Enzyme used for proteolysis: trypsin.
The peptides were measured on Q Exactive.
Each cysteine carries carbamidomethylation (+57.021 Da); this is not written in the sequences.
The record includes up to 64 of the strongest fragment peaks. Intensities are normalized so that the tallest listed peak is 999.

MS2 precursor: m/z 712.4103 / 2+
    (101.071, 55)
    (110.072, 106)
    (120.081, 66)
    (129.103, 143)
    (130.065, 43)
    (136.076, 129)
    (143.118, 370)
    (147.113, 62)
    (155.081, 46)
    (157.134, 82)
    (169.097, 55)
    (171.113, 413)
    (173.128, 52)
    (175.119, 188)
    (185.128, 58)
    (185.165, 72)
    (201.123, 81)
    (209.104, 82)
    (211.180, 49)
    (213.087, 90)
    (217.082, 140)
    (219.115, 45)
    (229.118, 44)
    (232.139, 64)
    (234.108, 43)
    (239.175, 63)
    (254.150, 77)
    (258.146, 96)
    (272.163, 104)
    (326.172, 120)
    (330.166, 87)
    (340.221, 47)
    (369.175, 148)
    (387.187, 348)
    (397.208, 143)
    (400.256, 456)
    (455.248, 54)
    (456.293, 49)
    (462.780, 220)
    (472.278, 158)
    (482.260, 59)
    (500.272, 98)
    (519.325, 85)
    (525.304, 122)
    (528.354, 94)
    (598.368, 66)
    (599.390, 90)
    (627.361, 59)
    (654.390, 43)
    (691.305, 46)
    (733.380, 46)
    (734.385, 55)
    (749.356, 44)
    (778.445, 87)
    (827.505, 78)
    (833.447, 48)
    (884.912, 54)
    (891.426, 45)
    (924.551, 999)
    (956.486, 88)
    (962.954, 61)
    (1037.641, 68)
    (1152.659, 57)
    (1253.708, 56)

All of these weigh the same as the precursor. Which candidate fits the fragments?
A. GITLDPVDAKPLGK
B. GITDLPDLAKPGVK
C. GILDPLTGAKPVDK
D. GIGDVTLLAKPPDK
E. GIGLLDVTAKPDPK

Choose B, GITDLPDLAKPGVK. How many b and y ions match? 10 for A, 16 for B, 4 for C, 4 for D and 4 for E.

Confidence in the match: 99%
Annotation: 129.10 [y1-H2O], 143.12 [a2], 147.11 [y1], 155.08 [int. PG], 157.13 [int. LA-CO], 171.11 [b2], 185.13 [int. LA], 201.12 [int. DL-CO], 213.09 [int. PD], 217.08 [int. TD], 229.12 [int. DL], 254.15 [b3-H2O], 272.16 [b3], 326.17 [int. DLP], 330.17 [int. ITD], 369.18 [b4-H2O], 387.19 [b4], 397.21 [int. PDLA], 400.26 [y4], 462.78 [y9++], 472.28 [a5], 482.26 [b5-H2O], 500.27 [b5], 519.33 [y10++], 525.30 [int. PDLAK], 528.35 [y5], 599.39 [y6], 627.36 [y12++], 827.51 [y8], 924.55 [y9], 1037.64 [y10], 1152.66 [y11], 1253.71 [y12]